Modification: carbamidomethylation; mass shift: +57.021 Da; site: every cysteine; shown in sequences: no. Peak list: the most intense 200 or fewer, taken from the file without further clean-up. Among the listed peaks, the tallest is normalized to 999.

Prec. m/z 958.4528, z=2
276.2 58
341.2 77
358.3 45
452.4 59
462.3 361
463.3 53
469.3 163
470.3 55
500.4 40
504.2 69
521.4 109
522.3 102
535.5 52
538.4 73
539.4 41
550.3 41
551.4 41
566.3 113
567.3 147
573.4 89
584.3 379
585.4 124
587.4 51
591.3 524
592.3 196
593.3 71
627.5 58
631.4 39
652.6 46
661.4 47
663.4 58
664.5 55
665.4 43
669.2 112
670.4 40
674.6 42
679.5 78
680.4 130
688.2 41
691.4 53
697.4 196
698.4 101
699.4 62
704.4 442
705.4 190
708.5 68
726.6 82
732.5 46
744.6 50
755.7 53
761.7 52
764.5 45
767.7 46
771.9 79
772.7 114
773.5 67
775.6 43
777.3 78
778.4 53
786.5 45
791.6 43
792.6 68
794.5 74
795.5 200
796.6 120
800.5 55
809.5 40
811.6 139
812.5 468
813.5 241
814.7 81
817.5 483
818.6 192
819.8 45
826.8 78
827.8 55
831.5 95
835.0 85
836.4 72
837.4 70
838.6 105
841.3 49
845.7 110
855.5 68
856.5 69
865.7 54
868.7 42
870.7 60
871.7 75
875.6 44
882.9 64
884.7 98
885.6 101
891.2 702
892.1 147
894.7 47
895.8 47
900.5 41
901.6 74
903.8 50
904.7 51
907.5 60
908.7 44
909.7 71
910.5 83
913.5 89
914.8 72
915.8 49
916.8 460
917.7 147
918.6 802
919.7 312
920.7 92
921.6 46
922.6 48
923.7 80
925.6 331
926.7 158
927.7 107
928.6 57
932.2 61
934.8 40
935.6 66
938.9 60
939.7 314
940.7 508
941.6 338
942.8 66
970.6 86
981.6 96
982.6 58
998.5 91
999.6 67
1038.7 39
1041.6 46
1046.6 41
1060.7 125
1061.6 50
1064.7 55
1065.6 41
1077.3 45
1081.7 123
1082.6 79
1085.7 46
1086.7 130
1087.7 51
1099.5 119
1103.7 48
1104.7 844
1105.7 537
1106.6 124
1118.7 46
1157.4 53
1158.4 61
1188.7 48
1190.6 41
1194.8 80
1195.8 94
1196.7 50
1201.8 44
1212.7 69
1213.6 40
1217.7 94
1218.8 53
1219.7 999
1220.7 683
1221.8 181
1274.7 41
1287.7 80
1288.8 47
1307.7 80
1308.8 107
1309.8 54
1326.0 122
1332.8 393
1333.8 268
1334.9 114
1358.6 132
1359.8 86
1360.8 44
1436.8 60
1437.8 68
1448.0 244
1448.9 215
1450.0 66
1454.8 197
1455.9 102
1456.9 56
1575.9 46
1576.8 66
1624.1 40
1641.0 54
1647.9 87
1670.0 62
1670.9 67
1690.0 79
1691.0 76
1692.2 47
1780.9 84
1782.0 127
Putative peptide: PENQDIDWTLLEGETR (prob. 0.99)
Modifications: none
Calculated monoisotopic mass: 1914.8959 Da
Precursor mass error: -2.6 ppm
Bond coverage: 12 of 15
Protein match: Plastin-3 (PLS3, P13797)
Organism: Homo sapiens
Peak identities: 1219.7 -> y10; 1104.7 -> y9; 918.6 -> y8; 1220.7 -> y10 isotope; 1105.7 -> y9 isotope; 591.3 -> y5; 817.5 -> y7; 812.5 -> b7; 704.4 -> y6; 1332.8 -> y11; 584.3 -> b5; 462.3 -> y4; 919.7 -> y8 isotope; 1333.8 -> y11 isotope; 813.5 -> b7 isotope; 795.5 -> b7-NH3; 1454.8 -> b12; 592.3 -> y5 isotope; 697.4 -> b6; 818.6 -> y7 isotope; 705.4 -> y6 isotope; 469.3 -> b4; 567.3 -> b5-NH3; 680.4 -> b6-NH3; 1086.7 -> y9-H2O; 585.4 -> b5 isotope; 796.6 -> b7-NH3 isotope; 1099.5 -> b9; 566.3 -> b5-H2O; 845.7 -> y14^2; 1308.8 -> b11-NH3; 1455.9 -> b12 isotope; 698.4 -> b6 isotope; 981.6 -> b8-NH3; 998.5 -> b8; 573.4 -> y5-H2O; 970.6 -> a8; 1307.7 -> b11-H2O; 679.5 -> b6-H2O; 341.2 -> b3; 794.5 -> b7-H2O; 1212.7 -> b10; 1437.8 -> b12-NH3; 999.6 -> b8 isotope; 1436.8 -> b12-H2O; 982.6 -> b8-NH3 isotope; 470.3 -> b4 isotope; 1641.0 -> b14; 1309.8 -> b11-NH3 isotope; 463.3 -> y4 isotope; 1575.9 -> y13; 1213.6 -> b10 isotope

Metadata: The sample material stems from Homo sapiens. Experimental condition: material: carotid atherosclerotic plaque tissue; clinical group: carotid atherosclerosis; method: SDS-PAGE in-gel tryptic digest, label-free LC-MS/MS; fraction: gel band 8. Digested with trypsin. Frag. method: CID. MS2 resolution: low (0.5 m/z tolerance).